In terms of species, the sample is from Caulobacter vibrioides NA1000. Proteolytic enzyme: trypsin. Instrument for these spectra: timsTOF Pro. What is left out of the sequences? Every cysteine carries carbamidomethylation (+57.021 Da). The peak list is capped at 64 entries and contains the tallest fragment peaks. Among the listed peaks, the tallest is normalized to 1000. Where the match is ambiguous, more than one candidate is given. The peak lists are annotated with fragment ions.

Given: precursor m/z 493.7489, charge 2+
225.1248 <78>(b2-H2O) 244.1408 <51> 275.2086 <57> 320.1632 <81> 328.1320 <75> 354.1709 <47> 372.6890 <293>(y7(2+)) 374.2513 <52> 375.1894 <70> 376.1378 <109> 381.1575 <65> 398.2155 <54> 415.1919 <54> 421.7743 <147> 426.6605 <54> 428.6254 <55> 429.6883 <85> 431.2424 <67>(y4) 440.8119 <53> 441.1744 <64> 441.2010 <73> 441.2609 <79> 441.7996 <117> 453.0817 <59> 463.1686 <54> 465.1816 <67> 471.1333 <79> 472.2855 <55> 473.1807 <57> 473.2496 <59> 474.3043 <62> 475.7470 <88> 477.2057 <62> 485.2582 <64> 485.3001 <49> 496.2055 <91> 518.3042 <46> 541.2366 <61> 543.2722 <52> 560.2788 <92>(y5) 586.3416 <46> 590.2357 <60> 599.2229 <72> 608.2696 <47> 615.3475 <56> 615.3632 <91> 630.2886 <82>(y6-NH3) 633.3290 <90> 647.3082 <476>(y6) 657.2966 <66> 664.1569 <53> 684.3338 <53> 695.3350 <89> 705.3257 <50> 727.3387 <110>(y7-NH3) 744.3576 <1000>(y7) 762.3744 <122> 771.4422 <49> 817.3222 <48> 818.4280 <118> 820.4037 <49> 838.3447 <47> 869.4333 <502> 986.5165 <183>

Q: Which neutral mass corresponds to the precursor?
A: With 1.00728 as the proton mass, (m/z − 1.00728) × 2 = 985.483 Da.

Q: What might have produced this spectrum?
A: IEPSENAAR
P(correct): 99%

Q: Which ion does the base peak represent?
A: That peak, m/z 744.3576, is y7: the last 7 residues (PSENAAR), charge 1+.

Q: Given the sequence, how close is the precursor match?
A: Calculated m/z: 493.7487; error: +0.4 ppm.

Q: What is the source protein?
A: Type II secretion pathway protein D (pulD, A0A0H3C3Y1), residues 107 to 115.